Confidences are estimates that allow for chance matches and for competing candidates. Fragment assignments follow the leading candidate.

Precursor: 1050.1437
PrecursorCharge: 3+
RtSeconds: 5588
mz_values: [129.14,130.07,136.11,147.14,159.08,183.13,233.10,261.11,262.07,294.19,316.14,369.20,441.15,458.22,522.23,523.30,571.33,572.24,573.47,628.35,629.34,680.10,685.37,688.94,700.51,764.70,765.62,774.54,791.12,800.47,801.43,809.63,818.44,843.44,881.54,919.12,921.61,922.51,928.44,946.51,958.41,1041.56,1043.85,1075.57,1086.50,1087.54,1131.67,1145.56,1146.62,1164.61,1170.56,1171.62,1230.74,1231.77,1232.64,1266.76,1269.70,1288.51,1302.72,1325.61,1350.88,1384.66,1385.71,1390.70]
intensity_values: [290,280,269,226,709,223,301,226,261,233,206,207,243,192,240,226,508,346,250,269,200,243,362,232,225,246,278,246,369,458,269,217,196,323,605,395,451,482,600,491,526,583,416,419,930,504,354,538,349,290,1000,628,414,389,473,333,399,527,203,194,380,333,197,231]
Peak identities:
147.14	y1 +K
294.19	y2 +F
522.23	y4 +DL
685.37	y5 +Y
800.47	y6 +D
928.44	y7 +Q
1041.56	y8 +I
1170.56	y9 +E
1269.70	y10 +V
1384.66	y11 +D
958.41	y15²⁺
458.22	b3 +WRD
571.33	b4 +L
946.51	b7 +PYD
1145.56	b9 +QA
1232.64	b10 +S
774.54	b12²⁺ +WE
129.14	y1-H2O
441.15	b3-NH3
765.62	b12-H2O²⁺
1390.70	a11
1043.85	precursor-H2O³⁺
136.11	immonium Y
159.08	immonium W
801.43	y6+i
1146.62	b9+i
1171.62	y9+i
1385.71	y11+i
Assignment: WRDLPYDQASWESEDVEIQDYDLFK via the M+1 peak
Match confidence: 75%
Other contenders: WRDLPYDQ[Deamidated]ASWESEDVEIQDYDLFK (prob. 15%)
Protein: Chromodomain-helicase-DNA-binding protein 4 (Chd4, Q6PDQ2); Protein positions: 637-661

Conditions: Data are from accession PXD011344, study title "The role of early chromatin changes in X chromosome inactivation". organism=Mus musculus. Conditions of this sample: strain: TX1072 female embryonic stem cell line or derived clone; material: embryonic stem cell nuclear extract; extract: anti-FLAG immunoprecipitation, on-bead digest. Protease for the digest: trypsin. Fragmentation by HCD; spectra measured on Orbitrap Fusion. Low-resolution MS/MS; allow 0.5 m/z on fragment masses.